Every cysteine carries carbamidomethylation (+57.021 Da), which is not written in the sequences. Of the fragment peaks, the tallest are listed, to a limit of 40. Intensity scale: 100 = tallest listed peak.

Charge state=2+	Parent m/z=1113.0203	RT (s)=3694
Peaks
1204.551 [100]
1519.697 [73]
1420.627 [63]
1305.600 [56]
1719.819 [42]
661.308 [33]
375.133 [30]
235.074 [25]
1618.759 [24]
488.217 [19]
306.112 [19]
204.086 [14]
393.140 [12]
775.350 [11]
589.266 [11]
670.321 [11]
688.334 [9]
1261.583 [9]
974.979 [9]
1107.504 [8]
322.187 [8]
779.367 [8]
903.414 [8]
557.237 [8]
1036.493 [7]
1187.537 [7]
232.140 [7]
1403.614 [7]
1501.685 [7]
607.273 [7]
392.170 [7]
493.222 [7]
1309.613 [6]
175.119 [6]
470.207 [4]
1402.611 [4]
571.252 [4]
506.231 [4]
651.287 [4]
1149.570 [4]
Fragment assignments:
- y1, 175.119
- y2, 232.140
- y3, 392.170
- y4, 493.222
- y6, 661.308
- y7, 775.350
- y8, 903.414
- y10, 1107.504
- y11, 1204.551
- y12, 1305.600
- y13, 1420.627
- y14, 1519.697
- y15, 1618.759
- y16, 1719.819
- b2, 235.074
- b3, 306.112
- b4, 393.140
- b5, 506.231
- b6, 607.273
- y11-17, 1187.537
- y13-18, 1402.611
- y13-17, 1403.614
- y14-18, 1501.685
- b4-18, 375.133
- b5-18, 488.217
- b6-18, 589.266
- b7-18, 688.334
Call: SM[+15.9949]ASITVVDTPGFQNPATCGR
How sure: confident
Chemical formula: C92H149N27O33S2
Error: +0.4 ppm
Share of listed intensity explained: 86%
Bonds covered: 17 of 20
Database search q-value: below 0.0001
Organism: Dreissena polymorpha
Neutral mass: 2224.026 Da
Order taken from the database: S1-M2, G12-F13, P16-A17

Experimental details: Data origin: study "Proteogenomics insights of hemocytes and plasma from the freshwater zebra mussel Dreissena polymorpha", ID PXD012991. The sample was prepared from Dreissena polymorpha. The digest was prepared with trypsin. The peptides were measured on Q Exactive.